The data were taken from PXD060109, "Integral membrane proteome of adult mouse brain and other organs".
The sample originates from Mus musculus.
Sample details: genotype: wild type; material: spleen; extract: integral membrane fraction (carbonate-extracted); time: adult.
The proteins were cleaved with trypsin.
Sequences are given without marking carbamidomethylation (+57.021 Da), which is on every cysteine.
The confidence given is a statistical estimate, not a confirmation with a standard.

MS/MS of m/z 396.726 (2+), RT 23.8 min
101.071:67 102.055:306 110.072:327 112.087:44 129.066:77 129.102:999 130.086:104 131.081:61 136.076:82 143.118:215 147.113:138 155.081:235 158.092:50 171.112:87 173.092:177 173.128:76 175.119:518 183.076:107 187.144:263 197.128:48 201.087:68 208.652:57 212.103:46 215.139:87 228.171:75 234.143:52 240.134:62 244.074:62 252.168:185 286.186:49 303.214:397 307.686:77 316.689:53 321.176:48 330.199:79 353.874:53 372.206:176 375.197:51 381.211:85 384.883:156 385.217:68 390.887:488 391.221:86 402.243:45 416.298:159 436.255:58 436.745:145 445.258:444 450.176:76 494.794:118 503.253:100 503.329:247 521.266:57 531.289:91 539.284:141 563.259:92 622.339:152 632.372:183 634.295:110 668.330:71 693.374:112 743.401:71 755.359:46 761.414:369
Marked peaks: 147.113 y(1) +K, 234.143 y(2) +S, 622.339 y(6), 693.374 y(7) +A, 171.112 b(2) +VA, 129.102 y(1)-H2O, 130.086 y(1)-NH3, 240.134 b(3)-H2O, 143.118 a(2)
First choice: VASSLTSK
Posterior probability: 90%
Molecular formula: C33H61N9O13
Cleavages seen: 4 of 7
Taxon: Mus musculus
Precursor neutral mass: 791.437 Da
Order taken from the database: S3-T6
Probable co-eluting peptide: EAVKEESIKR, 3+, precursor 396.89. Ions: 175.119 y(1), 201.087 b(2), 303.214 y(2), 416.298 y(3), 503.329 y(4), 632.372 y(5), 761.414 y(6)